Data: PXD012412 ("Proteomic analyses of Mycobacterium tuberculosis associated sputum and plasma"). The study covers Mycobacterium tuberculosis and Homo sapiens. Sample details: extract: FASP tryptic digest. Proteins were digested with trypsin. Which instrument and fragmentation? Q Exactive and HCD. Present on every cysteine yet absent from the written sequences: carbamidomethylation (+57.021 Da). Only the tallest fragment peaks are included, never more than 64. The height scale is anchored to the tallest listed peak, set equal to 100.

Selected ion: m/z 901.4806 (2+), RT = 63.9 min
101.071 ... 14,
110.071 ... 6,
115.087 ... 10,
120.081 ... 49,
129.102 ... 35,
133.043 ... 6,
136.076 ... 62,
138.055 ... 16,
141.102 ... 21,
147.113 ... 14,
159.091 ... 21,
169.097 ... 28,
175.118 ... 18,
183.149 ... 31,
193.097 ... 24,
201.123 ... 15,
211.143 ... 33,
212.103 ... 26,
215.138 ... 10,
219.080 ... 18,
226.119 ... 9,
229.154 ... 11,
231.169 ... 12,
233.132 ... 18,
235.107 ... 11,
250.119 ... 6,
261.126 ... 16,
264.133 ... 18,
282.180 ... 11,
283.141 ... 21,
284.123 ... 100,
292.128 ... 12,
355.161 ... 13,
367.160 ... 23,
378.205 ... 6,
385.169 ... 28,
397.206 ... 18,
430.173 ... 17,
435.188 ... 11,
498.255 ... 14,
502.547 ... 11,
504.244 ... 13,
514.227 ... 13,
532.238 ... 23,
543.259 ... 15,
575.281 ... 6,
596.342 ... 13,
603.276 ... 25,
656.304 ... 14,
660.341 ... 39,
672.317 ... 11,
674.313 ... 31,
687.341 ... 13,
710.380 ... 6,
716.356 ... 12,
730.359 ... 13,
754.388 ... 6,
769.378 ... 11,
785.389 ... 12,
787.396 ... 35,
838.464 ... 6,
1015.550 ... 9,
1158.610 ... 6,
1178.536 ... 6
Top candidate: IPADTFAALKNPNAM(ox)LV
Match confidence: 99%
Close rivals: none found
Chemical formula: C81H132N20O24S
Theoretical neutral mass: 1800.9444 Da
Matched intensity: 46%
Cleavages seen: 9 of 16
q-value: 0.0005
From protein: Ras GTPase-activating-like protein IQGAP1 (IQGAP1, P46940)
Precursor neutral mass: 1800.947 Da
Peak identities:
mz,ion
284.123,int PAD
120.081,Imm-F
660.341,y(6)
787.396,b(8)
211.143,b(2)
183.149,a(2)
385.169,int PADT
603.276,int PADTFA
532.238,int PADTF
283.141,int PNA
397.206,b(4)
430.173,int PNAM(ox)
543.259,int PNAM(ox)L
498.255,b(5)
596.342,y(6)-64
231.169,y(2)
716.356,b(7)
282.180,b(3)
769.378,b(8)-18
435.188,int ADTF
1015.550,y(9)
378.205,y(3)
710.380,y(7)-64